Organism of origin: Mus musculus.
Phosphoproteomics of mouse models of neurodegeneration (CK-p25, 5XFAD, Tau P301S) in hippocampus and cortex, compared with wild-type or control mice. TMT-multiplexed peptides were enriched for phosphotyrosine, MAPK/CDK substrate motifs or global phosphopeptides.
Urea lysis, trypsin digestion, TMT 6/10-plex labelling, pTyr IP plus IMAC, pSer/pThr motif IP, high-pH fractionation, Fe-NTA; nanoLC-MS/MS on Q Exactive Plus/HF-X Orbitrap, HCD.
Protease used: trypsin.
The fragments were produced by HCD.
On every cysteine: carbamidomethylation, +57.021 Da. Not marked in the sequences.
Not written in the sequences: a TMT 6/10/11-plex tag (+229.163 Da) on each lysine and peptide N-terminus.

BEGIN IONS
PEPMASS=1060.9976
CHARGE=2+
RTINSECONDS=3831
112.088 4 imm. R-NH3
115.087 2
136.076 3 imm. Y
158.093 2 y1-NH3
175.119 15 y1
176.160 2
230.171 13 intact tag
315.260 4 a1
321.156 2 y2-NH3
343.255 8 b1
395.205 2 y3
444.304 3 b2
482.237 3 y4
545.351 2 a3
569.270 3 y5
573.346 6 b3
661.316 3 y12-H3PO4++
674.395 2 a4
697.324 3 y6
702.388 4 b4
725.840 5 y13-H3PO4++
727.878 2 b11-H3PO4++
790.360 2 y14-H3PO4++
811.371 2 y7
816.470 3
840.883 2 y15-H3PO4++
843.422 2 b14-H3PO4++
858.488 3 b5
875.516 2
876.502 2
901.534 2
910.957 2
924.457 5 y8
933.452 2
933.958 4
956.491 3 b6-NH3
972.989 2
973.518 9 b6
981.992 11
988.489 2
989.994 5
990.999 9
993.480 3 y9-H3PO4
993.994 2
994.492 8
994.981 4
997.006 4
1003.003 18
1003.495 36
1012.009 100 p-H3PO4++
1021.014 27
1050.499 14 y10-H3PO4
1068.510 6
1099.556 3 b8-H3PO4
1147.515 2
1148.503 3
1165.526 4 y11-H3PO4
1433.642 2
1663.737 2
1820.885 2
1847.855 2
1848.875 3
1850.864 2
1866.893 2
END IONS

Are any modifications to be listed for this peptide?
Yes. The peptide carries the following: phosphorylation on S8.

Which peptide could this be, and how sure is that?
LTEERDGS(ph)LNQSSGYR
ID confidence: almost certain, 99%